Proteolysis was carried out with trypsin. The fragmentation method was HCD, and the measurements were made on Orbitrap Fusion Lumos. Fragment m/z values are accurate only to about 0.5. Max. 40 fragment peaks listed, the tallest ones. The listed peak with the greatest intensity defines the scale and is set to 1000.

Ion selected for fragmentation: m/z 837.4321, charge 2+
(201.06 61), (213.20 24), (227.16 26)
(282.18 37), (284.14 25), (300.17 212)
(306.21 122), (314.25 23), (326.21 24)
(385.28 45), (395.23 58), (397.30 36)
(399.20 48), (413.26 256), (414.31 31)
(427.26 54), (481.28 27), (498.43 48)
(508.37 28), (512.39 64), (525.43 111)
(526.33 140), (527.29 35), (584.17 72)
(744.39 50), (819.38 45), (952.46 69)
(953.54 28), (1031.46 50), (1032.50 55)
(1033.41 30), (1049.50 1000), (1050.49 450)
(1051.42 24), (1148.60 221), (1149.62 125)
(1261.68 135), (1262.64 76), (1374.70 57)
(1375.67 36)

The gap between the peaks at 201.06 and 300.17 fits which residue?
Gap of 99.11 observed, consistent with residue mass 99.07 for valine (V).

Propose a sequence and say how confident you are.
EAVIIVPPVGDYDMR
Match probability: 0.99
Also possible: none

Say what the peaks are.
{"b2": 201.06, "b3-18": 282.18, "b3": 300.17, "y2": 306.21, "a4": 385.28, "b4-18": 395.23, "b4": 413.26, "b4 M+1": 414.31, "a5": 498.43, "b5-18": 508.37, "y9^2": 525.43, "b5": 526.33, "b5 M+1": 527.29, "y4": 584.17, "b8": 819.38, "y8": 952.46, "y8 M+1": 953.54, "y9-18": 1031.46, "y9-17": 1032.50, "y9-17 M+1": 1033.41, "y9": 1049.50, "y9 M+1": 1050.49, "y10": 1148.60, "y10 M+1": 1149.62, "y11": 1261.68, "y11 M+1": 1262.64, "y12": 1374.70, "y12 M+1": 1375.67}